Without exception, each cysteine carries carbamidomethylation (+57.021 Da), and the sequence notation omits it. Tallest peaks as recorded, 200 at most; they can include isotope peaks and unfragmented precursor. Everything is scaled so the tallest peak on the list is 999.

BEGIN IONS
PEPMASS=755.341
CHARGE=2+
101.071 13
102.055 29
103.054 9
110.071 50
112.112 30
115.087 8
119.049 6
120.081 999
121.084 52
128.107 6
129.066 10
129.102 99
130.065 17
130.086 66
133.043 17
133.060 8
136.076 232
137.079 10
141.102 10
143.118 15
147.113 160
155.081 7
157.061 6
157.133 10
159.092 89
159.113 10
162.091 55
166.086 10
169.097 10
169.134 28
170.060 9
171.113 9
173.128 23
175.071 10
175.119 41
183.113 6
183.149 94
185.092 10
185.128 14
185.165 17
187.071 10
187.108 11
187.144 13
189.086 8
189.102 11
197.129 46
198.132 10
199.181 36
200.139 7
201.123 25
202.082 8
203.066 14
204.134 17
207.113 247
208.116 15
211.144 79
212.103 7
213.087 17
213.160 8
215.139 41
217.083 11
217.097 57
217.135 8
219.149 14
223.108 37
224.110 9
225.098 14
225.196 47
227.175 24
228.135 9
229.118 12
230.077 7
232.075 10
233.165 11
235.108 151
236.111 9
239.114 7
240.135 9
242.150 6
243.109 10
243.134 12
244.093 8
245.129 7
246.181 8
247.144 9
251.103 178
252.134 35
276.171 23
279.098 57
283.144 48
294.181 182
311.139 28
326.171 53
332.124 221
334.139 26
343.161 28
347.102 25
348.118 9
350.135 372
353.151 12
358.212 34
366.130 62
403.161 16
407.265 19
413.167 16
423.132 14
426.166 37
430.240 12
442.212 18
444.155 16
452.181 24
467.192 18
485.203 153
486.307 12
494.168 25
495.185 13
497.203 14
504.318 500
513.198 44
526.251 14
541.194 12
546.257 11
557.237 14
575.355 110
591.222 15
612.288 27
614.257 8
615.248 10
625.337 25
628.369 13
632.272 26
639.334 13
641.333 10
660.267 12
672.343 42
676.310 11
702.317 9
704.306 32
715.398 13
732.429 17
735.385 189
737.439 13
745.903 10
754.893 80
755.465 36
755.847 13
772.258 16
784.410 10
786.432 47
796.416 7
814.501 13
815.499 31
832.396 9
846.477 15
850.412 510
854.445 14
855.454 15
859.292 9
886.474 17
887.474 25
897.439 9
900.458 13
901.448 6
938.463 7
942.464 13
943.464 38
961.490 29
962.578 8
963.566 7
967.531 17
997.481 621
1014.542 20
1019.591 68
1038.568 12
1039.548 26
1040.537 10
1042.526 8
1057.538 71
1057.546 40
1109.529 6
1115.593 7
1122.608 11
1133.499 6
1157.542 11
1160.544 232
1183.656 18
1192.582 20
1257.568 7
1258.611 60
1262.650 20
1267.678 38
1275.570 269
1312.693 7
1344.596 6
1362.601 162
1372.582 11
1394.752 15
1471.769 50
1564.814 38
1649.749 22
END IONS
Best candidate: FSDYFDCAPIFK
Confidence in the match: 0.99
Explained intensity: 71%
Bond coverage: 11 of 11
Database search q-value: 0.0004
Order taken from the database: none
Annotated peaks:
120.081	imm. F
121.084	imm. F iso1
129.102	y1-H2O
130.086	y1-NH3
133.043	imm. C(cam)
136.076	imm. Y
137.079	imm. Y iso1
141.102	int(AP-CO)
147.113	y1
169.097	int(AP)
175.071	int(SD-CO)
183.149	int(PI-CO)
203.066	int(SD)
207.113	a2
208.116	a2 iso1
211.144	int(PI)
217.097	b2-H2O
232.075	int(CA)
235.108	b2
236.111	b2 iso1
251.103	int(DY-CO)
276.171	y2-H2O
279.098	int(DY)
283.144	int(YF-CO)
294.181	y2
311.139	int(YF)
332.124	b3-H2O
347.102	int(DCA)
348.118	int(SDY-H2O)
350.135	b3
358.212	int(PIF)
366.130	int(SDY)
407.265	y3
423.132	int(FDC)
426.166	int(DYF)
442.212	int(CAPI)
444.155	int(DCAP)
485.203	a4
486.307	y4-H2O
494.168	int(FDCA)
495.185	b4-H2O
504.318	y4
513.198	b4
541.194	int(DYFD)
575.355	y5
632.272	a5
660.267	b5
735.385	y6
832.396	y7-H2O
850.412	y7
997.481	y8
1160.544	y9
1257.568	y10-H2O
1275.570	y10
1344.596	y11-H2O
1362.601	y11

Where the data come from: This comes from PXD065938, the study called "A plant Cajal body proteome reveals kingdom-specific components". The analysed material came from Nicotiana benthamiana. Sample conditions: material: leaf nuclear fractions and isolated Cajal bodies; extract: fluorescence-activated sorted nuclei and particles, crosslink reversed; method: label-free, Orbitrap Exploris 480, top20 HCD; pooled peak list. Proteins were digested with trypsin. The software merged each recognised isotope cluster into one peak at charge 1.